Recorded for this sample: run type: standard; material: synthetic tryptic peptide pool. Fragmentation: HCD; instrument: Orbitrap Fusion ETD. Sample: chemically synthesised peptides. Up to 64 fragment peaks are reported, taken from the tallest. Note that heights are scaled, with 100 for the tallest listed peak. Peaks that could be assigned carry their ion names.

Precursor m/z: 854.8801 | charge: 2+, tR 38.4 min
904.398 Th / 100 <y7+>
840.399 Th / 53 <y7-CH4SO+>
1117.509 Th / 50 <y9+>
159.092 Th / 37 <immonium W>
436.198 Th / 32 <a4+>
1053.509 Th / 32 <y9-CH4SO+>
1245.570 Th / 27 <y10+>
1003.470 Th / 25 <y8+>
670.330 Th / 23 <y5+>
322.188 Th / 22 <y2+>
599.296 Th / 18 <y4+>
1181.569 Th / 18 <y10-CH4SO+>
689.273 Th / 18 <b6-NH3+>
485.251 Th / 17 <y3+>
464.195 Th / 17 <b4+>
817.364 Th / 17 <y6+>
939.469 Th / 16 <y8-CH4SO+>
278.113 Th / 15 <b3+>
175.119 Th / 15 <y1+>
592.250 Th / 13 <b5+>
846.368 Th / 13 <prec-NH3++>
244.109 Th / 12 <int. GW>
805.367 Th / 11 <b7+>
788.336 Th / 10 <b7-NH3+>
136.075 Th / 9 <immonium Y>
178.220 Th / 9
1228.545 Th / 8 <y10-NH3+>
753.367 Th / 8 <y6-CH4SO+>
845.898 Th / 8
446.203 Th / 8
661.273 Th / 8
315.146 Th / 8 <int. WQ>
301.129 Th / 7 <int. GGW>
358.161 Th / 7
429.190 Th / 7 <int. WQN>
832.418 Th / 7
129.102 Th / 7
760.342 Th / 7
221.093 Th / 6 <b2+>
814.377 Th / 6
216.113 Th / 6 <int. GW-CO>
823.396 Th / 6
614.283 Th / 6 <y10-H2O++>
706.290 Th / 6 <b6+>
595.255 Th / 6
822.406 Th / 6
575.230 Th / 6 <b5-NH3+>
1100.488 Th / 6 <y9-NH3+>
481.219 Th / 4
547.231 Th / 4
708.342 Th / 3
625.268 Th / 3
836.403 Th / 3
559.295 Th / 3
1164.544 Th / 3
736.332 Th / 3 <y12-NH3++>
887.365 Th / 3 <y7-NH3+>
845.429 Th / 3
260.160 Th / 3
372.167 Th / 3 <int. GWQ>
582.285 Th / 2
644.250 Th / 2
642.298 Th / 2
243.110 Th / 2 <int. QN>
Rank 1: YGGWQNVSM[+15.9949]ANYFR
Match confidence: 0.99
PTMs: oxidation on M9; Elemental formula: C77H105N21O22S; Matched intensity: 85%; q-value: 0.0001; Neutral mass: 1707.746 Da